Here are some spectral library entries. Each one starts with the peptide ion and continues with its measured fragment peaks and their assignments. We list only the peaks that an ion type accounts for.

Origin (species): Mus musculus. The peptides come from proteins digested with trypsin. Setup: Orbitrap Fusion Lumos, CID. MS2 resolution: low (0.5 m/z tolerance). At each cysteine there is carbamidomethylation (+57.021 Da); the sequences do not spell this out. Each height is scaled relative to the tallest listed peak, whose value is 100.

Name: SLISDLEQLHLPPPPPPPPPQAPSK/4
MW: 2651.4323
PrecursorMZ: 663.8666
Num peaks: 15
459.95 18 y9(2+)
625.38 9 b11(2+)
673.98 21 b12(2+)
702.51 13 y14(2+)
722.27 7 b13(2+)
724.30 15 y7
780.67 40 y22(3+)
818.40 100 y23(3+) or y16-H2O(2+)
821.43 38 y8
822.40 21 y8 isotope
918.45 33 y9
919.47 24 y9 isotope
1015.52 16 y10
1016.52 13 y10 isotope
1112.64 7 y11
Estimated confidence: firm, 99%